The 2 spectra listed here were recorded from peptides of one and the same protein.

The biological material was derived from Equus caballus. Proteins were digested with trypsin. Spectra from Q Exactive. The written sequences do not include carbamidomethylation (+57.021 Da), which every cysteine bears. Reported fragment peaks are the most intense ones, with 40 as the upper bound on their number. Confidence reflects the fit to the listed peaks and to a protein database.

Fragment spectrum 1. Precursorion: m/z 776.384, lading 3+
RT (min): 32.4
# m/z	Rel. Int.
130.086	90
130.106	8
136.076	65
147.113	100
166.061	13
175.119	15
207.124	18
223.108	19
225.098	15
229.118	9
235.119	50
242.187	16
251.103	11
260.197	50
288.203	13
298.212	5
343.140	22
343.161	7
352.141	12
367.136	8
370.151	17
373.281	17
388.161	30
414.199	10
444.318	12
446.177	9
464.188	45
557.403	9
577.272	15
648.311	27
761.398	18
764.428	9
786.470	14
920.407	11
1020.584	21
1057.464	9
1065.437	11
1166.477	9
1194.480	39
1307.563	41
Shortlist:
1) YSHYNERDEIPHNDIALLK | 0.99
Peak identities: y1-NH3 = 130.09 | imm Y = 136.08 | y1 = 147.11 | int PH-CO = 207.12 | a2 = 223.11 | int SH = 225.10 | int DI = 229.12 | int PH = 235.12 | y2-H2O = 242.19 | b2 = 251.10 | y2 = 260.20 | int IAL = 298.21 | int NDI = 343.16 | int HND = 367.14 | b3-H2O = 370.15 | y3 = 373.28 | b3 = 388.16 | int NDIA = 414.20 | y4 = 444.32 | int PHND = 464.19 | y5 = 557.40 | int PHNDI = 577.27 | int PHNDIA = 648.31 | y7 = 786.47 | y9 = 1020.58 | b8 = 1065.44 | b9 = 1194.48 | b10 = 1307.56

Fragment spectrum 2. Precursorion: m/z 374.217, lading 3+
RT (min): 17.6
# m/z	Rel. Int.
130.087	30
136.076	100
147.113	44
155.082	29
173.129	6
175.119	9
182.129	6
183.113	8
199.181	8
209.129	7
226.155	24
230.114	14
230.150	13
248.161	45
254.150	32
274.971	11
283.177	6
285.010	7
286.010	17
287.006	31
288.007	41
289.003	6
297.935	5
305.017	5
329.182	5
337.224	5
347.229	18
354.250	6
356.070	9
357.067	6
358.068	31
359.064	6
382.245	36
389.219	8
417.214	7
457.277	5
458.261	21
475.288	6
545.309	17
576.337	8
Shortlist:
1) KPGVYTQVTK | 0.99
Peak identities: y1-NH3 = 130.09 | imm Y = 136.08 | y1 = 147.11 | int PG = 155.08 | b4-NH3++ = 183.11 | b2-NH3 = 209.13 | b2 = 226.16 | int TQ = 230.11 | y2-H2O = 230.15 | y2 = 248.16 | int PGV = 254.15 | b3 = 283.18 | int TQV = 329.18 | y3 = 347.23 | a4 = 354.25 | b4 = 382.25 | int PGVY = 417.21 | y4-H2O = 457.28 | y4-NH3 = 458.26 | y4 = 475.29 | b5 = 545.31 | y5 = 576.34

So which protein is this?
Factor VII-activating protease (HABP2, A0A5F5PJC3).

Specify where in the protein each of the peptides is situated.
YSHYNERDEIPHNDIALLK (357-375), KPGVYTQVTK (495-504).

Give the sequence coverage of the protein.
In residues: 29 of 519, or 6%.